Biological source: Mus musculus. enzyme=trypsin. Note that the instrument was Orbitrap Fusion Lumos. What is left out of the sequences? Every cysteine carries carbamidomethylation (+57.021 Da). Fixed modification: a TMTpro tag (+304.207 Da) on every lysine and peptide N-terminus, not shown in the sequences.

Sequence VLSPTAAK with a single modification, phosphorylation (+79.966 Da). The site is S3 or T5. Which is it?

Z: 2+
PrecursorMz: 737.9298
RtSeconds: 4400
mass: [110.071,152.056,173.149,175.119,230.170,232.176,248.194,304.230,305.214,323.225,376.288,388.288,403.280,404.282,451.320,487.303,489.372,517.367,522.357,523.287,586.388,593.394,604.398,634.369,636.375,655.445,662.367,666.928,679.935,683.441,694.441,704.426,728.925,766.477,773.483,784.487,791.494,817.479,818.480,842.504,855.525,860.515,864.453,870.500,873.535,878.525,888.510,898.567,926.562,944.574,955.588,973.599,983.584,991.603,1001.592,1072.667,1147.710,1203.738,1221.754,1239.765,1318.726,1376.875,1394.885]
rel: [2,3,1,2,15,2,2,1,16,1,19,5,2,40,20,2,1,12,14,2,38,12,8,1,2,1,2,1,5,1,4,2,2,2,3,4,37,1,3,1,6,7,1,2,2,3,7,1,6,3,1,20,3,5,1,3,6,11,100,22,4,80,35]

Compatible with y(4)+ at 694.441 and y(5)+ at 791.494: S3. Not compatible: T5. The site turns out to be S3: VLS(+79.97)PTAAK.

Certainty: confident
Fragment ions: 451.320 y(1)+, 522.357 y(2)+, 593.394 y(3)+, 694.441 y(4)+, 791.494 y(5)+, 404.282 b(1)+, 517.367 b(2)+, 773.483 y(5)-H2O+, 860.515 y(6)-H3PO4+, 973.599 y(7)-H3PO4+, 487.303 y(7)-H3PO4++, 586.388 b(3)-H3PO4+, 683.441 b(4)-H3PO4+, 784.487 b(5)-H3PO4+, 864.453 b(5)-H2O+, 855.525 b(6)-H3PO4+, 926.562 b(7)-H3PO4+, 376.288 a(1)+, 489.372 a(2)+, 728.925 precursor-H2O++, 305.214 tag ion